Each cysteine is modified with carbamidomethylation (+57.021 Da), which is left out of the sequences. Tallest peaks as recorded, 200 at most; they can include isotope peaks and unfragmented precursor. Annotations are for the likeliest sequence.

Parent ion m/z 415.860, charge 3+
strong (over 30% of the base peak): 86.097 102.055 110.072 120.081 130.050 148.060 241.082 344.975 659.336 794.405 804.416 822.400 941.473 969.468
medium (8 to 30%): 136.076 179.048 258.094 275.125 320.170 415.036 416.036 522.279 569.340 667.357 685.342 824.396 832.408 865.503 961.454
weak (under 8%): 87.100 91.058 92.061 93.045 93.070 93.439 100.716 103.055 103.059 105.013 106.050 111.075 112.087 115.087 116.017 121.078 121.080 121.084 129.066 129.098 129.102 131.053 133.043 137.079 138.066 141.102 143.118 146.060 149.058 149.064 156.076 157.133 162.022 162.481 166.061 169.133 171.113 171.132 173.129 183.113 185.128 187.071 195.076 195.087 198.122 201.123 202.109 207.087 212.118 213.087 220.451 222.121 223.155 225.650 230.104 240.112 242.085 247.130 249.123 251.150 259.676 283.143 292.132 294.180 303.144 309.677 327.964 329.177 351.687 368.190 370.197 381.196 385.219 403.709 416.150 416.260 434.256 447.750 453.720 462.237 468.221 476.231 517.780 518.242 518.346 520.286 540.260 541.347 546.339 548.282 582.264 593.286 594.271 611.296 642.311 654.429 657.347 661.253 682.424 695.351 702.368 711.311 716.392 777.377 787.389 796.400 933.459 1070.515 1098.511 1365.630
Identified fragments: 148.060 -> y1 +E; 275.125 -> b2 +HH; 138.066 -> b2²⁺; 659.336 -> b5 +LRD; 822.400 -> b6 +Y; 969.468 -> b7 +F; 1098.511 -> b8 +E; 130.050 -> y1-H2O; 370.197 -> b3-H2O; 642.311 -> b5-NH3; 476.231 -> b7-H2O²⁺; 247.130 -> a2; 794.405 -> a6; 941.473 -> a7; 1070.515 -> a8; 223.155 -> int HL-CO; 251.150 -> int HL; 385.219 -> int LRD; 522.279 -> int HLRD; 548.282 -> int LRDY; 582.264 -> int RDYF; 86.097 -> immonium L/I; 102.055 -> immonium E; 110.072 -> immonium H; 112.087 -> immonium R-NH3; 120.081 -> immonium F; 136.076 -> immonium Y; 87.100 -> immonium L/I M+1; 103.059 -> immonium E M+1; 111.075 -> immonium H M+1; 121.084 -> immonium F M+1; 131.053 -> y1-H2O M+1; 137.079 -> immonium Y M+1; 149.064 -> y1 M+1
Suggested sequence: HHLRDYFEE
Certainty: 0.95
Competing matches: n/a
Elemental formula: C56H76N16O17; Explained intensity: 65%; Backbone bonds with an ion: 5 of 8; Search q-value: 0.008; Observed mass: 1244.558 Da

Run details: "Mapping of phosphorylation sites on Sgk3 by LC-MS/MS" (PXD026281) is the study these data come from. The sample under study is from Homo sapiens. Sample conditions: strain: HEK 293T cells (expression host); material: purified recombinant Sgk3 protein; extract: GluC digest. The proteins had been digested by Glu-C. Instrument of acquisition: Q Exactive. The peak lists were processed by MaxQuant, which moves fragments of known charge to their 1+ m/z.